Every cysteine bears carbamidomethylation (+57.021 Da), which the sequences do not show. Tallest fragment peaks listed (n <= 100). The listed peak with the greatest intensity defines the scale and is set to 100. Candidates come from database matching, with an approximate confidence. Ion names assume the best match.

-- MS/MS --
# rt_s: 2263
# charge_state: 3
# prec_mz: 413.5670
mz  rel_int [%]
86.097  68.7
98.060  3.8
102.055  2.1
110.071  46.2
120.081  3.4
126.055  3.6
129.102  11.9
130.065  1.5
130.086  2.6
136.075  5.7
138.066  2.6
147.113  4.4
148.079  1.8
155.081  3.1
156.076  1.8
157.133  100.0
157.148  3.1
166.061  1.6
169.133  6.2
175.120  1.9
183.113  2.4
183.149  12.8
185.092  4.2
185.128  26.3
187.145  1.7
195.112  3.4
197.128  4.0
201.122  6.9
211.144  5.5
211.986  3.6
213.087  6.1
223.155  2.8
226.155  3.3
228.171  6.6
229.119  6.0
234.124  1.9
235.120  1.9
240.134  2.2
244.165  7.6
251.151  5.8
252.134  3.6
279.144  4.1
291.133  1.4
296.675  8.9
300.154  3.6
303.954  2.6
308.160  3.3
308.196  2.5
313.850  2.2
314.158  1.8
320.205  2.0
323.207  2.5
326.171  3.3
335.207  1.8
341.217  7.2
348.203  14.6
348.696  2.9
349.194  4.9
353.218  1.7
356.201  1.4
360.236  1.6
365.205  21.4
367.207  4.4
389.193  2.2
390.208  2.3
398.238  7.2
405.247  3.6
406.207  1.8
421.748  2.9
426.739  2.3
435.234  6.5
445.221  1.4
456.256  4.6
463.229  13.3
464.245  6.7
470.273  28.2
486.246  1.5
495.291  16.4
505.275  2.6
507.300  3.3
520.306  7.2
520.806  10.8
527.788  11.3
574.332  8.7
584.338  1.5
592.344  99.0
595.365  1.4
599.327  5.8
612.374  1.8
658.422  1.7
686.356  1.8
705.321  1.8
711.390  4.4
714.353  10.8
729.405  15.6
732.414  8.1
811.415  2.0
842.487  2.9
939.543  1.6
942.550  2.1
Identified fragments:
147.11,y1 +K
244.17,y2 +P
341.22,y3 +P
398.24,y4 +G
495.29,y5 +P
592.34,y6 +P
296.68,y6 2+
729.41,y7 +H
365.21,y7 2+
842.49,y8 +L
421.75,y8 2+
939.54,y9 +P
470.27,y9 2+
313.85,y9 3+
527.79,y10 2+ +D
185.13,b2 +AL
300.15,b3 +D
129.10,y1-H2O
130.09,y1-NH3
226.16,y2-H2O
323.21,y3-H2O
157.13,a2
155.08,int PG
183.15,int PL-CO
185.09,int DP-CO
195.11,int PP
201.12,int LD-CO
211.14,int PL
213.09,int DP
223.16,int LH-CO
229.12,int LD
235.12,int HP
251.15,int LH
252.13,int PPG
326.17,int LDP
348.20,int PLH
389.19,int HPPG
463.23,int DPLH
599.33,int PLHPPG
86.10,immonium L/I
110.07,immonium H
Potential peptides:
1) ALDPLHPPGPPK - high, 99%
PTMs: none
Theoretical neutral mass: 1237.6819 Da
Error: -2.2 ppm
Protein: Titin (Ttn, A2ASS6)
Protein's organism: Mus musculus
Order not fixed by the main ion series: A1-L2
Likely interfering peptide: VPPPLPQFGRK [z=3] - b2 197.13, y3 360.24, y4 507.30, y6 732.41, y8 942.55

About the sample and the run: In terms of species, the sample is from Mus musculus. Digestion protease: trypsin. The spectra come from Q Exactive HF, and fragmentation was by HCD.